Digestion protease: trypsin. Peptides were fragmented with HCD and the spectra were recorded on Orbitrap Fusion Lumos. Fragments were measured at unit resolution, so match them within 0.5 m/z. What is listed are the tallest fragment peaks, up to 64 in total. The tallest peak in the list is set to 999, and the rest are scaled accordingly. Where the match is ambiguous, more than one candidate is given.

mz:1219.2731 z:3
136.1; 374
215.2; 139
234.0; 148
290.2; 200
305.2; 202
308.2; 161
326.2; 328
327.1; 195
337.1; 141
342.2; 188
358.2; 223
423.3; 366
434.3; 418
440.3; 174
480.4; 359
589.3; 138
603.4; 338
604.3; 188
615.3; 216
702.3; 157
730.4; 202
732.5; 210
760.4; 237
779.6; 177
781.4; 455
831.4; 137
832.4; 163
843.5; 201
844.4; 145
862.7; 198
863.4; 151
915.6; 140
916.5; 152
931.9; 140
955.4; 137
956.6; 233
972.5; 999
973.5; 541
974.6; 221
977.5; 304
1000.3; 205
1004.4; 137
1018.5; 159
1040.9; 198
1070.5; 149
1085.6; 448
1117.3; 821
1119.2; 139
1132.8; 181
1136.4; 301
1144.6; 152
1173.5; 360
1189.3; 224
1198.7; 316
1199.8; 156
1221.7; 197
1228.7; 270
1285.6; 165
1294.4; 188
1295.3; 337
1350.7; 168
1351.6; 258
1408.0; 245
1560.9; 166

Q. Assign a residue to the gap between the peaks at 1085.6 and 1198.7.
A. It works out to 113.1, which fits leucine or isoleucine (L/I) (residue mass 113.1).

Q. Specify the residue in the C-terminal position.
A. Lysine (K)

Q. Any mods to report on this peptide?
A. No, there is none to report.

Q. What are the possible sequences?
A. YSGPPLDILIDQGTADEFYPHQLLPDNLVEASK
Probability correct: 99%

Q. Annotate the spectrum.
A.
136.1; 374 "Imm-Y"
215.2; 139 "unknown"
234.0; 148 "y2 or b2-NH3"
290.2; 200 "b3-H2O"
305.2; 202 "y3"
308.2; 161 "b3"
326.2; 328 "unknown"
327.1; 195 "unknown"
337.1; 141 "unknown"
342.2; 188 "unknown"
358.2; 223 "unknown"
423.3; 366 "unknown"
434.3; 418 "y4"
440.3; 174 "unknown"
480.4; 359 "unknown"
589.3; 138 "unknown"
603.4; 338 "unknown"
604.3; 188 "unknown"
615.3; 216 "b6"
702.3; 157 "unknown"
730.4; 202 "b7"
732.5; 210 "y13 2+"
760.4; 237 "y7"
779.6; 177 "unknown"
781.4; 455 "unknown"
831.4; 137 "unknown"
832.4; 163 "unknown"
843.5; 201 "b8"
844.4; 145 "unknown"
862.7; 198 "y15 2+"
863.4; 151 "unknown"
915.6; 140 "unknown"
916.5; 152 "unknown"
931.9; 140 "unknown"
955.4; 137 "unknown"
956.6; 233 "b9"
972.5; 999 "y9"
973.5; 541 "y9 isotope"
974.6; 221 "unknown"
977.5; 304 "unknown"
1000.3; 205 "y17 2+"
1004.4; 137 "unknown"
1018.5; 159 "unknown"
1040.9; 198 "unknown"
1070.5; 149 "unknown"
1085.6; 448 "y10"
1117.3; 821 "y30 3+"
1119.2; 139 "unknown"
1132.8; 181 "unknown"
1136.4; 301 "unknown"
1144.6; 152 "unknown"
1173.5; 360 "unknown"
1189.3; 224 "unknown"
1198.7; 316 "y11"
1199.8; 156 "y11 isotope"
1221.7; 197 "unknown"
1228.7; 270 "unknown"
1285.6; 165 "unknown"
1294.4; 188 "y23 2+"
1295.3; 337 "unknown"
1350.7; 168 "y24 2+"
1351.6; 258 "unknown"
1408.0; 245 "unknown"
1560.9; 166 "y14"

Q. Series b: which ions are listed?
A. b3, b6, b7, b8 and b9.

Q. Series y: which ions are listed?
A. y3, y4, y7, y9, y10, y11, y13, y14, y15, y17, y23, y24 and y30.

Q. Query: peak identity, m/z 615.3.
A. At m/z 615.3: b6, corresponding to the first 6 residues (YSGPPL), charge 1+.